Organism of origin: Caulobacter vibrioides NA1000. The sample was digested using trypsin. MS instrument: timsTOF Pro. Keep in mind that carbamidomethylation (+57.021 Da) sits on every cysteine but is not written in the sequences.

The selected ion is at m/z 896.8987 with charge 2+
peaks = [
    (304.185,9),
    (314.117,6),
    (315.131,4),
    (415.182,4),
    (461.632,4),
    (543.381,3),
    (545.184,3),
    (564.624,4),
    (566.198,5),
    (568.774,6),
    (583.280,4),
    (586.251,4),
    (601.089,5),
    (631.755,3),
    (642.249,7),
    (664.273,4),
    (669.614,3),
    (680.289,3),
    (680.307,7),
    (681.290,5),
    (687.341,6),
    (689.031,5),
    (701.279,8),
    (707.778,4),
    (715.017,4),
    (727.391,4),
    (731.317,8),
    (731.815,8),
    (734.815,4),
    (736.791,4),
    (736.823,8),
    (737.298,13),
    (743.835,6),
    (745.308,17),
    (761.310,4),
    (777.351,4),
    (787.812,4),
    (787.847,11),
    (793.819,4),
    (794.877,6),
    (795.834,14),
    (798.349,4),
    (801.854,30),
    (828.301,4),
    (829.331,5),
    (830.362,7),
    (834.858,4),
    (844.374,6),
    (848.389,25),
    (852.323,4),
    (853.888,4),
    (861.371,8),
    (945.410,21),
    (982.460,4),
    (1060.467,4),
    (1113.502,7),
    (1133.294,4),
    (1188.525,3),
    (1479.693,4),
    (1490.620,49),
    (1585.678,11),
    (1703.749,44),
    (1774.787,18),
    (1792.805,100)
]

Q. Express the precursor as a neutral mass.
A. 1791.783 Da, where the mass equals 2 times (m/z − 1.00728).

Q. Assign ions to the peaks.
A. 304.185 y3 +ITA; 945.410 y9; 1113.502 y11 +PA; 315.131 b3 +AQD; 777.351 b7; 848.389 b8 +A; 1060.467 b10 +PD; 1188.525 b11 +Q; 745.308 b14^2+ +DGE; 801.854 b15^2+ +I; 1703.749 b16 +T; 586.251 b11-NH3^2+; 1585.678 b15-NH3; 1792.805 prec; 415.182 internal-DGEI

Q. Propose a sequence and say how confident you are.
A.
- AQDLDHPAPDQDGEITA [confident, 99%]